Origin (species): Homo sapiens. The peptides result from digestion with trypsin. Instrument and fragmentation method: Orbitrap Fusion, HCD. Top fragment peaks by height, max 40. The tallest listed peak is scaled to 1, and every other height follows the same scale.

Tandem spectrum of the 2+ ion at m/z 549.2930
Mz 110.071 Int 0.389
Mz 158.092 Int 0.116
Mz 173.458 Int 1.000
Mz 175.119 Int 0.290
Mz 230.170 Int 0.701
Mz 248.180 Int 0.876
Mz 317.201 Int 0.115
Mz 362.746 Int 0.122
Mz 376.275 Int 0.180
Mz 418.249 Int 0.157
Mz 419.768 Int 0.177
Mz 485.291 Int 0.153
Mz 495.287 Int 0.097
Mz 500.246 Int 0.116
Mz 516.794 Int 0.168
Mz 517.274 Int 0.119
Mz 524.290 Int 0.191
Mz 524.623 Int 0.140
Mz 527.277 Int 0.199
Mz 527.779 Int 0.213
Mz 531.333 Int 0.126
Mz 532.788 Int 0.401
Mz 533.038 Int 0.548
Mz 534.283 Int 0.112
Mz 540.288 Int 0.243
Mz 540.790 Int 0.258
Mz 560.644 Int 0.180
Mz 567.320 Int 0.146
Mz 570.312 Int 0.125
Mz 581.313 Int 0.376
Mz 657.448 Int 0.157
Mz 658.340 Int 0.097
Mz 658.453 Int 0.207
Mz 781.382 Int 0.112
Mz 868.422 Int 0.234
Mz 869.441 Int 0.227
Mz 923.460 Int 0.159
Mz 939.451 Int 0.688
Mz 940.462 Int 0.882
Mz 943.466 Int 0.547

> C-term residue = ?
The residue is arginine (R).

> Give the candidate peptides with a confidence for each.
(+229.16)-STYPTSGR [probable, 95%]

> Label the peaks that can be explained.
ion	m/z
whole tag	230.170
b3	581.313
y1	175.119
parent-18^2+ iso1	540.790
parent-18^2+	540.288
b7	923.460
b2	418.249
y5	517.274
y1-17	158.092
y5-17	500.246
b1	317.201
y7	781.382

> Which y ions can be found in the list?
y1, y5 and y7.

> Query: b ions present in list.
b1, b2, b3 and b7.